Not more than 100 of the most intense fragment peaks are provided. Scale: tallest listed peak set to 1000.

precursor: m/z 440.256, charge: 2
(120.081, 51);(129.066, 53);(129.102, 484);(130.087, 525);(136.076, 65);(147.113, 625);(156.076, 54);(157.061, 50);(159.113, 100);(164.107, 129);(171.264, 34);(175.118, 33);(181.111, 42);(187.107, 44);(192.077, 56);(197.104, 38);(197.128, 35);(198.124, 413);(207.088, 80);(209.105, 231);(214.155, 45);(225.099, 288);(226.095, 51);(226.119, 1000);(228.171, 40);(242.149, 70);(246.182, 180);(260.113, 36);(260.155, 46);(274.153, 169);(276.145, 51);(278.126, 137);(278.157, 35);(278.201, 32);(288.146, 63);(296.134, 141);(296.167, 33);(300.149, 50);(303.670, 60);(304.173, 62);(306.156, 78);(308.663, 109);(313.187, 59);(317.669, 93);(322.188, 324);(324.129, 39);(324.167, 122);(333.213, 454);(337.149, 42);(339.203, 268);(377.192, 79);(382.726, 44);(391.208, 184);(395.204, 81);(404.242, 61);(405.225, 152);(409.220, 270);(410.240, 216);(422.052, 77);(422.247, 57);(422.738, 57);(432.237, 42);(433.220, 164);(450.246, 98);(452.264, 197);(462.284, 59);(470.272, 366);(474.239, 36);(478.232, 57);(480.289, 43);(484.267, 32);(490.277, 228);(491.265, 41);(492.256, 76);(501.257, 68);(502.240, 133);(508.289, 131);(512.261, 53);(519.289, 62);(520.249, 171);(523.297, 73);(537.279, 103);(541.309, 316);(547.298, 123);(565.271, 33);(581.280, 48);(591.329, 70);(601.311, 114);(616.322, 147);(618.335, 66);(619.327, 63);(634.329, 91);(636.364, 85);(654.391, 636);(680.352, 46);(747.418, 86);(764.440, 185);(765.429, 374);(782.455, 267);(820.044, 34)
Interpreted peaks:
| m/z | ion |
|---|---|
| 147.11 | y1 |
| 246.18 | y2 |
| 333.21 | y3 |
| 470.27 | y4 |
| 541.31 | y5 |
| 654.39 | y6 |
| 782.46 | y7 |
| 226.12 | b2 |
| 339.20 | b3 |
| 410.24 | b4 |
| 547.30 | b5 |
| 274.15 | b5 2+ |
| 634.33 | b6 |
| 317.67 | b6 2+ |
| 129.10 | y1-H2O |
| 130.09 | y1-NH3 |
| 228.17 | y2-H2O |
| 452.26 | y4-H2O |
| 523.30 | y5-H2O |
| 764.44 | y7-H2O |
| 765.43 | y7-NH3 |
| 382.73 | y7-H2O 2+ |
| 616.32 | b6-H2O |
| 308.66 | b6-H2O 2+ |
| 198.12 | a2 |
| 159.11 | internal-SV-CO |
| 187.11 | internal-SV |
| 197.10 | internal-HS-CO |
| 207.09 | internal-HS-H2O |
| 209.11 | internal-AH |
| 214.16 | internal-QL-CO |
| 225.10 | internal-HS |
| 242.15 | internal-QL |
| 278.13 | internal-AHS-H2O |
| 296.13 | internal-AHS |
| 306.16 | internal-HSV-H2O |
| 313.19 | internal-QLA |
| 322.19 | internal-LAH |
| 324.17 | internal-HSV |
| 395.20 | internal-AHSV |
| 409.22 | internal-LAHS |
| 450.25 | internal-QLAH |
Hits:
1) PQLAHSVK (0.99)
Modified residues: none; Theoretical neutral mass: 878.4974 Da; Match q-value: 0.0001; Order not fixed by the main ion series: none

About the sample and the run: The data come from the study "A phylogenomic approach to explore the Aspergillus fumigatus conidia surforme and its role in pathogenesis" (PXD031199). Experimental condition: material: conidial surface peptides (trypsin shaving); medium: potato dextrose agar. enzyme=trypsin. Instrument = Q Exactive HF.